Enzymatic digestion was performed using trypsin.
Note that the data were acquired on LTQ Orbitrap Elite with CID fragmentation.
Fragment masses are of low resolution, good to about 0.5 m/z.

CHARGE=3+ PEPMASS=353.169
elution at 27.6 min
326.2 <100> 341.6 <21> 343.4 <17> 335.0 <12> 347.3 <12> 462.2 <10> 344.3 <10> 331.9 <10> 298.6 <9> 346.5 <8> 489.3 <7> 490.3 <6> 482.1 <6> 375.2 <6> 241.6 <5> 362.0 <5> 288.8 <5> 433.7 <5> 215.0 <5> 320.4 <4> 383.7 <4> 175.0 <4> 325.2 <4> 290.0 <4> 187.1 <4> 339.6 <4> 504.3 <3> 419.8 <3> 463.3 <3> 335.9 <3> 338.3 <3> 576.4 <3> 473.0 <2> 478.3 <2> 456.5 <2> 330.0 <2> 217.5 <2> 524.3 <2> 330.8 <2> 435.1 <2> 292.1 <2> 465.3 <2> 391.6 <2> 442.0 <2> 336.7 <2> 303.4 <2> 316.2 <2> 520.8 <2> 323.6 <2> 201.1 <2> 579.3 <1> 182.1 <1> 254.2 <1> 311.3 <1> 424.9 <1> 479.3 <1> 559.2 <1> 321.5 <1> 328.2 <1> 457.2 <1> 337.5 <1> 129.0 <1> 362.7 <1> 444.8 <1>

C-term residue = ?
R = arginine.

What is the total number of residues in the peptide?
Residue count: 8.

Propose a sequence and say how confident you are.
KYGLNM(+15.99)C(+57.02)R (high)

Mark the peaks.
335.0	y2
482.1	y3
298.6	y4²⁺
383.7	y6²⁺
462.2	b4
576.4	b5
347.3	prec-H2O³⁺
463.3	b4 iso1

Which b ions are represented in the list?
b4 and b5.

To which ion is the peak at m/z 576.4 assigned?
The ion observed at m/z 576.4 is b5. It represents the first 5 residues (KYGLN), charge 1+.

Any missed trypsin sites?
Missed sites: 1, after K1.